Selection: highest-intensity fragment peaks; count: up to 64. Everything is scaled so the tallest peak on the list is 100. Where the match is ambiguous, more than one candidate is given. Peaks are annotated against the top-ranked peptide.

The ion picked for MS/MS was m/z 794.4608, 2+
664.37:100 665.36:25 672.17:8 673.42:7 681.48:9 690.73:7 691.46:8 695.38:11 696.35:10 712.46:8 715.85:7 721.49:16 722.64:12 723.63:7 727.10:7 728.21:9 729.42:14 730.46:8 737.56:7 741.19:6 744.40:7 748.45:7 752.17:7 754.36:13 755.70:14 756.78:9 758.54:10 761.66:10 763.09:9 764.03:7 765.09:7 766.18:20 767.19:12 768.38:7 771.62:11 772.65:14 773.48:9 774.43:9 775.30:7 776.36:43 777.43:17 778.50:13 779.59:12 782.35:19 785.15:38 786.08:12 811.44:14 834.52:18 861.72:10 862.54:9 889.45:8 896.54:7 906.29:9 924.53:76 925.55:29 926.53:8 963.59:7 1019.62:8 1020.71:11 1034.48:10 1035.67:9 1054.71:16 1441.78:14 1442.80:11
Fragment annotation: 664.37 = y(6), 777.43 = y(7) +I, 834.52 = y(8) +G, 963.59 = y(9) +E, 1034.48 = y(10) +A, 695.38 = y(13)^2+ +ELL, 754.36 = b(7), 811.44 = b(8) +G, 924.53 = b(9) +I, 1441.78 = b(14), 896.54 = a(9), 785.15 = precursor-18^2+, 665.36 = y(6) isotope, 925.55 = b(9) isotope, 1442.80 = b(14) isotope
Ranked matches:
1. VVELLAEGIPAHVIQ	firm
Formula: C73H122N18O21
Theoretical neutral mass: 1586.9032 Da
Error: +2.4 ppm
Explained intensity: 43%
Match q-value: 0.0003
Stretches of unproven order: E3-L5, P10-I14

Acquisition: Spectra were acquired by CID fragmentation; the instrument was Orbitrap Fusion ETD. The fragment scans are low resolution (about ±0.5 m/z). No biological sample was used; the peptides were synthesised.